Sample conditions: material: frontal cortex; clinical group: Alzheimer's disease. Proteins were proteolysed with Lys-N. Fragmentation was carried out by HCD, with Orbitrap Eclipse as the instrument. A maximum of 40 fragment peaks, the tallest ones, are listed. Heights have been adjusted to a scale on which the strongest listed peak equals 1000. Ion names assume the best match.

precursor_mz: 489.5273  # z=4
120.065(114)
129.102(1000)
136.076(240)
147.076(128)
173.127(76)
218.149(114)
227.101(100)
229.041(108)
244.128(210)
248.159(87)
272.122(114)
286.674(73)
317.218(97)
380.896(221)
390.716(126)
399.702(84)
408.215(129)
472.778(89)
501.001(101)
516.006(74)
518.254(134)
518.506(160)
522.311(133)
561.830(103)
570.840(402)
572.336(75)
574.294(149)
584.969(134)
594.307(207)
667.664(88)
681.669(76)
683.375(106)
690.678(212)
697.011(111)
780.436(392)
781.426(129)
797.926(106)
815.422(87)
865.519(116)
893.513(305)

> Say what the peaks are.
129.102: b2²⁺
570.840: y10²⁺
380.896: y10³⁺
522.311: y9²⁺
408.215: b7²⁺
120.065: y1
683.375: b6-NH3
797.926: b14²⁺
561.830: y10-H2O²⁺
472.778: y8²⁺
248.159: y2
815.422: b7
399.702: b7-NH3²⁺
572.336: b5
286.674: b5²⁺

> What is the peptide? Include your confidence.
KKSLDQDPVVRAQEIKT
Est. probability: 99%
Close rivals: none

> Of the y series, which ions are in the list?
y1, y2, y8, y9 and y10.